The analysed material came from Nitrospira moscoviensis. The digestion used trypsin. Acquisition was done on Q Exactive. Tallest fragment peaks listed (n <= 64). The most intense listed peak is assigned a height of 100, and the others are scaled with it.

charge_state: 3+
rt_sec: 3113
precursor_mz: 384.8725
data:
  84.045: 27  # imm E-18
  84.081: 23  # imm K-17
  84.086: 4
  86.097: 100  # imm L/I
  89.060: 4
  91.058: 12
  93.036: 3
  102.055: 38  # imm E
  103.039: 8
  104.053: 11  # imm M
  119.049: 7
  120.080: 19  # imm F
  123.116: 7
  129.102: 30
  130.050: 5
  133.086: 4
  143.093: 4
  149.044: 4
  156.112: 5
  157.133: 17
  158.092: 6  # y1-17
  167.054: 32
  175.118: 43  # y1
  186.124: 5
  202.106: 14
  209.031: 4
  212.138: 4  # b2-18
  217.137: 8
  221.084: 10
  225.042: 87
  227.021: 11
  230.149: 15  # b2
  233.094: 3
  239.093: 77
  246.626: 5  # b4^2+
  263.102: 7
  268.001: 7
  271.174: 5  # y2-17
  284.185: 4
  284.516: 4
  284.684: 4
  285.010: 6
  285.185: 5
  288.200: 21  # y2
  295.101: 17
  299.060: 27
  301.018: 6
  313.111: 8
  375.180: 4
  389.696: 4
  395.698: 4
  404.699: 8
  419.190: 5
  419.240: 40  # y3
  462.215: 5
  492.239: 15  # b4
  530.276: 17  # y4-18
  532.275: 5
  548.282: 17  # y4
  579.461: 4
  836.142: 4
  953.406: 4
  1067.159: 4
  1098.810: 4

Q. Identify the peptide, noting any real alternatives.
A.
1. TKFDLEMIR 0.99

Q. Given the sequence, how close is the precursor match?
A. Taking 384.8742 as the calculated m/z, the error equals -4.5 ppm.

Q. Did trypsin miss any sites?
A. 1, C-terminal to K2.